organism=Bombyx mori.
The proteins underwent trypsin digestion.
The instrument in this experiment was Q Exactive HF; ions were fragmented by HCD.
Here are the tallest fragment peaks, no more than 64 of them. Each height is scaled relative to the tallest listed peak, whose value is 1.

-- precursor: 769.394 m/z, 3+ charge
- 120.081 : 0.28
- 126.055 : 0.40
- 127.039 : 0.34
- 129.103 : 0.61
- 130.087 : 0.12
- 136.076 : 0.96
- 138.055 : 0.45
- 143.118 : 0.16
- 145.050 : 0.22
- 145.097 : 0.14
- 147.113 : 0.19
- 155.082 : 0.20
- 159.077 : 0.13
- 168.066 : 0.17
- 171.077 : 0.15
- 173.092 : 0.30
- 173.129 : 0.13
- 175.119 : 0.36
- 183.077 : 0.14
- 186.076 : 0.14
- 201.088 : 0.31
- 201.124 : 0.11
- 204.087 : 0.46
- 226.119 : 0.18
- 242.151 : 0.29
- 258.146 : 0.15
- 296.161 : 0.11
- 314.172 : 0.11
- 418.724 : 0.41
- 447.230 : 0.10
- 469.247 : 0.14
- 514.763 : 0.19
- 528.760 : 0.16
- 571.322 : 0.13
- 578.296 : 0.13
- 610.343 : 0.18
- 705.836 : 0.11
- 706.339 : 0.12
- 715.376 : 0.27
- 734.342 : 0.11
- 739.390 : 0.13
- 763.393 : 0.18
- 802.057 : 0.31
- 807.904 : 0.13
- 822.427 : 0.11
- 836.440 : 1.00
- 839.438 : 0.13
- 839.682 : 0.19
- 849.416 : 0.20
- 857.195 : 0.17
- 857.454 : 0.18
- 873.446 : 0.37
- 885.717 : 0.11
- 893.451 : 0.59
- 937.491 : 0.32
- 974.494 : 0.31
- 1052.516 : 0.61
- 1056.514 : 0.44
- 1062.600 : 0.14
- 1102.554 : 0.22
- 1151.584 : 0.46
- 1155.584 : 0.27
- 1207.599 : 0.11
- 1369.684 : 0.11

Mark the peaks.
immonium Y (136.08) | y1 (175.12) | b2 (242.15) | VVD internal (314.17) | y7++ (418.72) | b8++ (447.23) | y8++ (469.25) | b9++ (528.76) | b10++ (578.30) | y5 (610.34) | y6 (739.39) | parent-H2O+++ (763.39) | y7 (836.44) | b8 (893.45) | y8 (937.49) | y9 (1052.52) | b9 (1056.51) | y10 (1151.58) | b10 (1155.58) | b12 (1369.68)

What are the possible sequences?
IQLTHDGQYVVDTPEVQHAR
Assignment confidence: 99%

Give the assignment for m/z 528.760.
You are looking at b9++ at m/z 528.760, which corresponds to the first 9 residues (IQLTHDGQY), charge 2+.

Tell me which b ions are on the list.
b2, b8, b9, b10 and b12.

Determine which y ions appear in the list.
y1, y5, y6, y7, y8, y9 and y10.

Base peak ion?
The peak at m/z 836.440 is the ion y7, which here means the last 7 residues (PEVQHAR), charge 1+.